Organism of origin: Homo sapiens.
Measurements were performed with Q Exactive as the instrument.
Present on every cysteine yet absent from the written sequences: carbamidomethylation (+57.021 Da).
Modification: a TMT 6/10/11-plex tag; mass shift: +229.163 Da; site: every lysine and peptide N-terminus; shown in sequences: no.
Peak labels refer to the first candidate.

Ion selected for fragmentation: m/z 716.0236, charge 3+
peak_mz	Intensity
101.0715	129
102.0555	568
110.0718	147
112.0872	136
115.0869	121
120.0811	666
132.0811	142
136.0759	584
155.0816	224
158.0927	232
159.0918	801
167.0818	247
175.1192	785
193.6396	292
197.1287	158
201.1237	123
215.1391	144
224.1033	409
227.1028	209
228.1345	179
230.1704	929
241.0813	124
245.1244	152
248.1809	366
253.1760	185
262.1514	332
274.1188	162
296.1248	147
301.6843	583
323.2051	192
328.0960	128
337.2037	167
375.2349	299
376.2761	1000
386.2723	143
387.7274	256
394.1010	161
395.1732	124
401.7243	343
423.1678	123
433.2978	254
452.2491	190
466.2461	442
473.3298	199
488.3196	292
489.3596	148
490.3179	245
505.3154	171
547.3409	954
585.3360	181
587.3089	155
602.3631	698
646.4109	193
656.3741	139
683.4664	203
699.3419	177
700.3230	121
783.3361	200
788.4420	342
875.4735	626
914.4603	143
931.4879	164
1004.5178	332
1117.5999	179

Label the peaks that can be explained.
175.1192 -> y1 +R; 262.1514 -> y2 +S; 375.2349 -> y3 +L; 488.3196 -> y4 +L; 602.3631 -> y5 +N; 301.6843 -> y5++; 788.4420 -> y6 +W; 875.4735 -> y7 +S; 1004.5178 -> y8 +E; 1117.5999 -> y9 +L; 386.2723 -> b1 +R; 193.6396 -> b1++; 158.0927 -> y1-NH3; 245.1244 -> y2-NH3; 585.3360 -> y5-NH3; 337.2037 -> b4-H3PO4++; 401.7243 -> b5-H3PO4++; 931.4879 -> b6-H3PO4; 466.2461 -> b6-H3PO4++; 587.3089 -> b8-H3PO4++; 201.1237 -> internal-LS; 228.1345 -> internal-NL; 274.1188 -> internal-SW; 102.0555 -> Imm-E; 112.0872 -> Imm-R-NH3; 120.0811 -> Imm-F; 159.0918 -> Imm-W; 230.1704 -> whole tag

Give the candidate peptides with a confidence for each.
RFS[Phospho]AEELESWNLLSR - almost certain

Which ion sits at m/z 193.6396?
The peak at m/z 193.6396 is b1++: the first residue (R), charge 2+.

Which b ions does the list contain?
b1.